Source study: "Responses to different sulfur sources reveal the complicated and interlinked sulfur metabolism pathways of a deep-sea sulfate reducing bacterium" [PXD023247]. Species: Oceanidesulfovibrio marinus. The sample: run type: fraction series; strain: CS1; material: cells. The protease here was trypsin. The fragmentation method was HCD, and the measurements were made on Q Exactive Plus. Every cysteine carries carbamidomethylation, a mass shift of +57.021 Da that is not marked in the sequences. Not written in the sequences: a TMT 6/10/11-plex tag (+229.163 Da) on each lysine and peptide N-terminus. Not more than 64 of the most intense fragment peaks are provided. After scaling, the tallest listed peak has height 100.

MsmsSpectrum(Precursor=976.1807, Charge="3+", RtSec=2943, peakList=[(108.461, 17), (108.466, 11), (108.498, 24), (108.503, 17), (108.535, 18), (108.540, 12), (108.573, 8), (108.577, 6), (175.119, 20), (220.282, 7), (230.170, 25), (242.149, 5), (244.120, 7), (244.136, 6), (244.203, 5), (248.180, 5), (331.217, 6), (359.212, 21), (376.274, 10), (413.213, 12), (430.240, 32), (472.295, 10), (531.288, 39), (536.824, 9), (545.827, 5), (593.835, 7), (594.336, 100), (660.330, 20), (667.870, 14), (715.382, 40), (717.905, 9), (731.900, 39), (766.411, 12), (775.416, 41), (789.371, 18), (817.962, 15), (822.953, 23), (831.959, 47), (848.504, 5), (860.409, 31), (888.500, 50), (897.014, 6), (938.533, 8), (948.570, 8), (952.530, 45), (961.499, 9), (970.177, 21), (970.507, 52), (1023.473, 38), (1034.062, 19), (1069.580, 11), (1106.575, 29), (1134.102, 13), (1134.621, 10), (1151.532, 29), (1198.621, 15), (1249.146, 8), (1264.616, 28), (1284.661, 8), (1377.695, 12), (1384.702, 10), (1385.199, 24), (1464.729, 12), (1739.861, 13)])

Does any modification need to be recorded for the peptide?
The answer is no.

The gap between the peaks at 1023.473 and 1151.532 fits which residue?
Observed 128.059, residue mass 128.059, matched to glutamine (Q).

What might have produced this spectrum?
EIQDKDFQSILQYAEETPASR [99%]

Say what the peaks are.
175.119 y(1) +R, 430.240 y(4) +PAS, 531.288 y(5) +T, 660.330 y(6) +E, 789.371 y(7) +E, 860.409 y(8) +A, 1023.473 y(9) +Y, 1151.532 y(10) +Q, 1264.616 y(11) +L, 1377.695 y(12) +I, 1464.729 y(13) +S, 1739.861 y(15) +FQ, 1106.575 y(17)++ +KD, 1284.661 y(20)++ +IQD, 359.212 b(1) +E, 472.295 b(2) +I, 715.382 b(4) +QD, 536.824 b(5)++ +K, 594.336 b(6)++ +D, 667.870 b(7)++ +F, 731.900 b(8)++ +Q, 775.416 b(9)++ +S, 831.959 b(10)++ +I, 888.500 b(11)++ +L, 952.530 b(12)++ +Q, 1034.062 b(13)++ +Y, 1069.580 b(14)++ +A, 1134.102 b(15)++ +E, 1198.621 b(16)++ +E, 1249.146 b(17)++ +T, 413.213 y(4)-NH3, 766.411 b(9)-H2O++, 822.953 b(10)-H2O++, 331.217 a(1), 970.177 p-H2O+++, 970.507 p-NH3+++, 242.149 int(IQ), 230.170 cleaved tag

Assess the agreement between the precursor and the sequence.
The calculated m/z equals 976.1781; accordingly, the error equals +2.6 ppm.

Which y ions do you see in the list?
y1, y4, y5, y6, y7, y8, y9, y10, y11, y12, y13, y15, y17 and y20.

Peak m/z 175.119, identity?
Ion y(1) is the peak at m/z 175.119: the last residue (R), charge 1+.

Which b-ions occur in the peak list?
b1, b2, b4, b5, b6, b7, b8, b9, b10, b11, b12, b13, b14, b15, b16 and b17.